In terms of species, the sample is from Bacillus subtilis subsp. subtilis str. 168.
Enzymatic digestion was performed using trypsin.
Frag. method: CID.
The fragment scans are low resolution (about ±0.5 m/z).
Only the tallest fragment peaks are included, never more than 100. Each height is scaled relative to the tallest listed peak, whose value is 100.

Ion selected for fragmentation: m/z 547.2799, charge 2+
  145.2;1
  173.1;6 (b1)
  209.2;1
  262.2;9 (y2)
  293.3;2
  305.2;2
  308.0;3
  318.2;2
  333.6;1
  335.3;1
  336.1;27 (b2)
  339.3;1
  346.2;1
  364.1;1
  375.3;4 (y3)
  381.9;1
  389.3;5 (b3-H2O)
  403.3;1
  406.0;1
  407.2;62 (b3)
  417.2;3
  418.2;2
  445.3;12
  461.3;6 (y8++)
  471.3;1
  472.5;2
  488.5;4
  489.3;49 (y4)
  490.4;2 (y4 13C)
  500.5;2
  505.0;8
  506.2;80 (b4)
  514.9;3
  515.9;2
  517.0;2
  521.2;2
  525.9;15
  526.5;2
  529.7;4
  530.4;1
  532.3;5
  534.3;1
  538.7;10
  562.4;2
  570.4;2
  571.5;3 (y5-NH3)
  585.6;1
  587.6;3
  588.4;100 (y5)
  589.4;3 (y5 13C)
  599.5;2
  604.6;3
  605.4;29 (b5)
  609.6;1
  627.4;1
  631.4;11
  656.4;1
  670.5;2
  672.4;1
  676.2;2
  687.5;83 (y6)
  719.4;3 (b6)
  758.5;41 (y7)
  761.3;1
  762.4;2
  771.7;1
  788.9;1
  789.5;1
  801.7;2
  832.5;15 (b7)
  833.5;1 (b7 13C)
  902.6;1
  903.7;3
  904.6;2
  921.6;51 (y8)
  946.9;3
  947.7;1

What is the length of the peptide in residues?
Number of residues: 9.

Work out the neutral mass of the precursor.
Neutral mass = 2 × (m/z − 1.00728) = 1092.545 Da.

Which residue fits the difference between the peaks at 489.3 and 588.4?
A difference of 99.1 is observed; it matches valine (V), residue mass 99.1.

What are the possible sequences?
(+43.01)-EYAVVNLDK (confidence 90%)

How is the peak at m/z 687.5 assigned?
m/z 687.5 = y6; the last 6 residues (VVNLDK), charge 1+.

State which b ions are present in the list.
b1, b2, b3, b4, b5, b6 and b7.

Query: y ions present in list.
y2, y3, y4, y5, y6, y7 and y8.